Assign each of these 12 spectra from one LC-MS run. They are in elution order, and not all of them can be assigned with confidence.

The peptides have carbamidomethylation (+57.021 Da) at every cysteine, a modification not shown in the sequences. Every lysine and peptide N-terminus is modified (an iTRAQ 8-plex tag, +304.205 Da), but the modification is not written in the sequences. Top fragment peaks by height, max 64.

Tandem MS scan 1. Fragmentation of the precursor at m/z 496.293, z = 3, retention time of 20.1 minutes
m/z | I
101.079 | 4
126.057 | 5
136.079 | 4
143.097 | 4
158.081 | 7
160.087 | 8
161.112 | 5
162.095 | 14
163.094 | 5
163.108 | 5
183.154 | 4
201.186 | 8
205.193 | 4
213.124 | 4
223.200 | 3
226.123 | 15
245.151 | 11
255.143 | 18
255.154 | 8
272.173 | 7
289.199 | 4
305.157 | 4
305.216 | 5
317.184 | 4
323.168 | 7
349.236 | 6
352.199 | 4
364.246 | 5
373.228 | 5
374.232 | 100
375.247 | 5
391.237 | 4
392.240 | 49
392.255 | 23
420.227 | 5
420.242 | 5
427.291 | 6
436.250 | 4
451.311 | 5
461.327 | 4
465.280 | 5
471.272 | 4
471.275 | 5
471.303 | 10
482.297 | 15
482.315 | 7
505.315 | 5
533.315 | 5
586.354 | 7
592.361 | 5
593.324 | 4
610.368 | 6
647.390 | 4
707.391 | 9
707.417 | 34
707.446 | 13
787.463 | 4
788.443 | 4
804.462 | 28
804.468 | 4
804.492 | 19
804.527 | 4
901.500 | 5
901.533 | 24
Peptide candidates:
1. SPPPPPQPLPR (confidence 98%)
Fragment assignments:
255.14,y2-NH3
272.17,y2
305.22,whole tag
364.25,a1
392.24,b1
420.23,internal-PPPQ
465.28,y4-NH3
482.32,y4
586.35,b3
610.37,y5
707.42,y6
804.47,y7
901.53,y8

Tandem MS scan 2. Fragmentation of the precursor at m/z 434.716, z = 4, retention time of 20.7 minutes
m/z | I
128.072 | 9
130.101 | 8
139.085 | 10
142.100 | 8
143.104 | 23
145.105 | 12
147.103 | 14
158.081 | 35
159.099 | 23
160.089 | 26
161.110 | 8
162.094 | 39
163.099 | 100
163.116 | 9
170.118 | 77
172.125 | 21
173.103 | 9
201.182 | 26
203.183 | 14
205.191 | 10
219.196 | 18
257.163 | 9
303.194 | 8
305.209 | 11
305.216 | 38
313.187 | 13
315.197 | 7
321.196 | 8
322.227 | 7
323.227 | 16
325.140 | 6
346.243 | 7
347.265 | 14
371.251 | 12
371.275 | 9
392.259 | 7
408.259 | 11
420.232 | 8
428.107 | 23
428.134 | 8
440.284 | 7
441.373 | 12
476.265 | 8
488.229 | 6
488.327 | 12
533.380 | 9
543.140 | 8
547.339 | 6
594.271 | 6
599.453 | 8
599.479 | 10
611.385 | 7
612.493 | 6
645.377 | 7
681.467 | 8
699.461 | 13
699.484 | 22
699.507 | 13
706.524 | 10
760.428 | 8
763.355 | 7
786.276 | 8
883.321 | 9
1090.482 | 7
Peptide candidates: not identified

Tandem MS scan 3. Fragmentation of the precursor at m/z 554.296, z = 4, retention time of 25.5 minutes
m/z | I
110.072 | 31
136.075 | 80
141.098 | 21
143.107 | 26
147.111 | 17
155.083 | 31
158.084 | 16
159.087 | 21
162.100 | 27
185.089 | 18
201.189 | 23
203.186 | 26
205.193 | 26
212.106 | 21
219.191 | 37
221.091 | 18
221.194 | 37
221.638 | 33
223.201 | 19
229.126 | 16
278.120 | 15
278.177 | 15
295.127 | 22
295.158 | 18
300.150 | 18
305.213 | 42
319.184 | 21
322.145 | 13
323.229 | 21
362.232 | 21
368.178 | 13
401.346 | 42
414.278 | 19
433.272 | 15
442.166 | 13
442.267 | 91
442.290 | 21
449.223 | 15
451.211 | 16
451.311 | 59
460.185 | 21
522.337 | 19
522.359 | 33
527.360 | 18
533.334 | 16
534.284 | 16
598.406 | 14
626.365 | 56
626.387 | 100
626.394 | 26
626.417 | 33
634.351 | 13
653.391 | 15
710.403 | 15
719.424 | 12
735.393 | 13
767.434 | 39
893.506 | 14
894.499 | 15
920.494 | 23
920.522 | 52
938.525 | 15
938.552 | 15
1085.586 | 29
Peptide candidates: no reliable match

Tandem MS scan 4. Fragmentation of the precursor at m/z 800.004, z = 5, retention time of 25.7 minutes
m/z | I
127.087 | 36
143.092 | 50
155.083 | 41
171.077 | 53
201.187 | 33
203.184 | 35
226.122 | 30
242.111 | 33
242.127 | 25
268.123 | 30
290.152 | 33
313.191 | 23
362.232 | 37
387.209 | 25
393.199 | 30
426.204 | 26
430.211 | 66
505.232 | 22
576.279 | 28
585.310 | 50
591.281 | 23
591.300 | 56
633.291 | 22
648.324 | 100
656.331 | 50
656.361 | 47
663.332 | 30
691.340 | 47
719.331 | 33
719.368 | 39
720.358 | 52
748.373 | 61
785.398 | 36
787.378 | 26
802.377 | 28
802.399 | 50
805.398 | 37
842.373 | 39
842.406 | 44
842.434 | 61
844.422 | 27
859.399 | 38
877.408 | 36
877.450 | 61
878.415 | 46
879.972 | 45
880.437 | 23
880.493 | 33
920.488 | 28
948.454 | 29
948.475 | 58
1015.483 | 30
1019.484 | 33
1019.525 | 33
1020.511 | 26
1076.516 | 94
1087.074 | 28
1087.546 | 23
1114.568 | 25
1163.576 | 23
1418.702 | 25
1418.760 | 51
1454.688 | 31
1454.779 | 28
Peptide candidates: no reliable match

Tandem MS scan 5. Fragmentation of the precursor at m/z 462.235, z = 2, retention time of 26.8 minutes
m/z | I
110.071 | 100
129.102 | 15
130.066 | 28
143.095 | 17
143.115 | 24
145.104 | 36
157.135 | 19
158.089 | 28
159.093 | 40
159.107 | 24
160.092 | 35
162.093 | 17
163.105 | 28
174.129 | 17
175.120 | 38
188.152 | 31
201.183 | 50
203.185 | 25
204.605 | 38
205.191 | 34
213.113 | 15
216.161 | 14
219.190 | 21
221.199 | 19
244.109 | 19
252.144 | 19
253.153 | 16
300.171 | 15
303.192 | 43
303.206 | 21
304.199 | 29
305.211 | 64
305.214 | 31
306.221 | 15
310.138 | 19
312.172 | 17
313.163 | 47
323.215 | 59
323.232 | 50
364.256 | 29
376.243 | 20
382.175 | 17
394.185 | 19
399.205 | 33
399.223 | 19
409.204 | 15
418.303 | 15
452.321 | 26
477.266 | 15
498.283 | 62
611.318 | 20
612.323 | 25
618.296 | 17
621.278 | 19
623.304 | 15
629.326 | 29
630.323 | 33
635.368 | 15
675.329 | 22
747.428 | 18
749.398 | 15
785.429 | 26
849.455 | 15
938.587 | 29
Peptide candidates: none found

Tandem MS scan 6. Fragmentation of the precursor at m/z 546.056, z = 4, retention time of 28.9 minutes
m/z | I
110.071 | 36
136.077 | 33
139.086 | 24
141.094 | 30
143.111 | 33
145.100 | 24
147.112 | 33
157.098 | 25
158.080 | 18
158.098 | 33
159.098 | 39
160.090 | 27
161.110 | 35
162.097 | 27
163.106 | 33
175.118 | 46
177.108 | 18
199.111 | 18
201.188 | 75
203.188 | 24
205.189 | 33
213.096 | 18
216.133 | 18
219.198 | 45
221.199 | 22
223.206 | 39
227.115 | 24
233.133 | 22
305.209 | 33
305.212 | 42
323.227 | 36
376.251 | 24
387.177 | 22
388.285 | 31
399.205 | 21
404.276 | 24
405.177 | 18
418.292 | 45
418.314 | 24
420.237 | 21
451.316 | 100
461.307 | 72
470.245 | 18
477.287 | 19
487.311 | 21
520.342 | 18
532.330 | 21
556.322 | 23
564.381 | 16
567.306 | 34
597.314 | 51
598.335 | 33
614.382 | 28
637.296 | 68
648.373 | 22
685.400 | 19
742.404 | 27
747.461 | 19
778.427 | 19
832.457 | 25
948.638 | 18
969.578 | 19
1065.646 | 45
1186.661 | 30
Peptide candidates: unidentified

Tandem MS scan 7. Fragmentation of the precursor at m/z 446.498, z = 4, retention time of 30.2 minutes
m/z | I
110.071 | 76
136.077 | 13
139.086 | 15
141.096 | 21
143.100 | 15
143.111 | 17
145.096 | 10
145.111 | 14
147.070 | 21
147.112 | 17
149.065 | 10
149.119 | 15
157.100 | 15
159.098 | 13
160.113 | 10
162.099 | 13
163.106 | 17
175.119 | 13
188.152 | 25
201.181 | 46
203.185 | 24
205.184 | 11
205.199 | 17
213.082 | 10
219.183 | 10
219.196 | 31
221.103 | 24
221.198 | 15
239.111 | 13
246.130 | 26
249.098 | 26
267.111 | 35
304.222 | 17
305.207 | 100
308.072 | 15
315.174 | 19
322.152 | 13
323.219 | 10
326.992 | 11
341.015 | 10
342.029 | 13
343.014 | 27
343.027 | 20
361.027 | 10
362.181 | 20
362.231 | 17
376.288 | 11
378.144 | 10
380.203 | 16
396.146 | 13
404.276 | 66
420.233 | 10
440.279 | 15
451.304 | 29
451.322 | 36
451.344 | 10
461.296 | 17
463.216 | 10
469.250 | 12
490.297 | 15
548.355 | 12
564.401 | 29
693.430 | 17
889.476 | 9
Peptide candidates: not identified

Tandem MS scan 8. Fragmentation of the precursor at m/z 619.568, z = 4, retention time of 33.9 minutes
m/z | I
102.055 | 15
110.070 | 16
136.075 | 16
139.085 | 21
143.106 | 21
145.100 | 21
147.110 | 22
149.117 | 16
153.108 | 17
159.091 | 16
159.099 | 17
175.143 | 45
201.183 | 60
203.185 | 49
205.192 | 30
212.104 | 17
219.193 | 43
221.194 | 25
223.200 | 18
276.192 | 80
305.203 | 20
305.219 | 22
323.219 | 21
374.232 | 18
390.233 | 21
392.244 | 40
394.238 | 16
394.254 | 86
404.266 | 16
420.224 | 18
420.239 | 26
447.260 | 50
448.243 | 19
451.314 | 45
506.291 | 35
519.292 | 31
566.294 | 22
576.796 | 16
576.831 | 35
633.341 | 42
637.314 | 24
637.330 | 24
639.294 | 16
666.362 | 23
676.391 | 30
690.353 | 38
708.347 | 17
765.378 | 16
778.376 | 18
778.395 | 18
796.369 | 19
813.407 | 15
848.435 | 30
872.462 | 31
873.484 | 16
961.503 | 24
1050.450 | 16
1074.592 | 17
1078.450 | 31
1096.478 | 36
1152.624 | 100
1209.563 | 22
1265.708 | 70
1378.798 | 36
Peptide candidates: no peptide assigned

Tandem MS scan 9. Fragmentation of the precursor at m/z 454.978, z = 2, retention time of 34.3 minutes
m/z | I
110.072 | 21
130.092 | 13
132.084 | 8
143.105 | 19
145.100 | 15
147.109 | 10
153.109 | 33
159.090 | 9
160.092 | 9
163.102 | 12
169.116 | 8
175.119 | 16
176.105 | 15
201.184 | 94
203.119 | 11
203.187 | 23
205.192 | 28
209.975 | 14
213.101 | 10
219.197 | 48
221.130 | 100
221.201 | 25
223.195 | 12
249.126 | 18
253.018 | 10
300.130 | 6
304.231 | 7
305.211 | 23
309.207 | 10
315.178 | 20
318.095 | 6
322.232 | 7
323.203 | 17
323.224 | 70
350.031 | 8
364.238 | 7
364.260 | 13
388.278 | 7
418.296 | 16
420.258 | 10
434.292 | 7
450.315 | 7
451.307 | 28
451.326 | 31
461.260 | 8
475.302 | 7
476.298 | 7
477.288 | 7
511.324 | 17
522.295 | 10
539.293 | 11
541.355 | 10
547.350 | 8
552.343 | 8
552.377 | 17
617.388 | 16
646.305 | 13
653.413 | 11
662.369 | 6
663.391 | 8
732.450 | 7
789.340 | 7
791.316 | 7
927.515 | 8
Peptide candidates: no peptide assigned

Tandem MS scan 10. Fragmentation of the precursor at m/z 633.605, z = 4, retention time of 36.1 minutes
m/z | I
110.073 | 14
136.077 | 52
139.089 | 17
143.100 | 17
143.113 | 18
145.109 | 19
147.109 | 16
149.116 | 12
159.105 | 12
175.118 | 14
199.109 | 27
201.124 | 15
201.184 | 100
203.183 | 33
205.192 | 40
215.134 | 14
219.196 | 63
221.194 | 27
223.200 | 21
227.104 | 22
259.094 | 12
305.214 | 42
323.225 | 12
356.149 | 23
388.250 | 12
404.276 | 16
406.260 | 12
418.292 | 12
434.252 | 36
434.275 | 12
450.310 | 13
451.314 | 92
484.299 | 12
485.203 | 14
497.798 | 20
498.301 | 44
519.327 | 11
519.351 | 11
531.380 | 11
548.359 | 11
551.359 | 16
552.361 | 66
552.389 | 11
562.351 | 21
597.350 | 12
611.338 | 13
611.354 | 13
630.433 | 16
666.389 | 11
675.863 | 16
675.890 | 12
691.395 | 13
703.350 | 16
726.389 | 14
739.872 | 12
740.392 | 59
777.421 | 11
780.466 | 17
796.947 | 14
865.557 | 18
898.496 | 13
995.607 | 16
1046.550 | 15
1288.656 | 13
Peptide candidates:
1. IVEEGYTLSDILNDITK (confidence 35%)
Fragment assignments:
136.08,immonium Y
305.21,whole tag
418.29,b1
451.31,y1
552.36,y2
780.47,y4

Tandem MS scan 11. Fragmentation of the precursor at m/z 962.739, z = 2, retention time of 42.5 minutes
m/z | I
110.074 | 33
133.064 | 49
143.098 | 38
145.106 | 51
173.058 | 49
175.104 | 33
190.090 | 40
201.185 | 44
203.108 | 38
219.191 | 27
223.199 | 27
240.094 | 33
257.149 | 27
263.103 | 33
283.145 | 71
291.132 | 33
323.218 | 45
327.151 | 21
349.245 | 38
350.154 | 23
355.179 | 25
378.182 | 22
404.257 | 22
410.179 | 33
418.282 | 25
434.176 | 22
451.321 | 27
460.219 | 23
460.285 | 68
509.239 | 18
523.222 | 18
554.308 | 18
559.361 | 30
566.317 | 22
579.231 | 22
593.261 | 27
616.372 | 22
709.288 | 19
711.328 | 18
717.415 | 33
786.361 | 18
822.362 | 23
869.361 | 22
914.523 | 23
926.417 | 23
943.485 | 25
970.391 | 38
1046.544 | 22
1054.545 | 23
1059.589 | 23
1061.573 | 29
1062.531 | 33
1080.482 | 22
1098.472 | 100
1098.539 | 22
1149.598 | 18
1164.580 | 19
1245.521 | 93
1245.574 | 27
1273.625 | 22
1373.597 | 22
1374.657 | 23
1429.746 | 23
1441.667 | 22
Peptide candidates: unidentified

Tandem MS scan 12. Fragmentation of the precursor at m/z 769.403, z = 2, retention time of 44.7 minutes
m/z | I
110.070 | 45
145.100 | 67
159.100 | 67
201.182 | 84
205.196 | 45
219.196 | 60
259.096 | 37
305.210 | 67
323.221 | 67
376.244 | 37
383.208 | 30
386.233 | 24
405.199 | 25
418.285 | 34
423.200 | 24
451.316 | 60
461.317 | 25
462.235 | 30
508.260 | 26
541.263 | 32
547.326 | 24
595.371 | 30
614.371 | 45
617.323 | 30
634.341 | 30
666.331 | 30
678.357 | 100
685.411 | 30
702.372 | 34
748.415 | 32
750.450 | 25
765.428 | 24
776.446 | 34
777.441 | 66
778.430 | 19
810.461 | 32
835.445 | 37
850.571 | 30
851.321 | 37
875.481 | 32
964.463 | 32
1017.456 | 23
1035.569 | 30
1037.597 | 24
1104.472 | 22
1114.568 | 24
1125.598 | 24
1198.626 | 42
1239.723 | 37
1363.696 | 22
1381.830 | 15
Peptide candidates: no confident match

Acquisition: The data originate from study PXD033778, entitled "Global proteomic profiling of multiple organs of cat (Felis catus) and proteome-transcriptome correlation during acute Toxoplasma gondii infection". The sample was sourced from Felis catus. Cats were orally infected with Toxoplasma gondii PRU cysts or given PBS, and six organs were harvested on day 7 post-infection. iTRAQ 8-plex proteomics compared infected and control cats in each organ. Tissue lysed in urea/thiourea, trypsin digestion, 8-plex iTRAQ labelling, SCX into 20 fractions, nanoLC on C18, TripleTOF 5600 data-dependent acquisition. Sample details: time: 7 days post-infection. The protein sample was treated with trypsin for digestion. The experiment used TripleTOF 5600 as its mass spectrometer.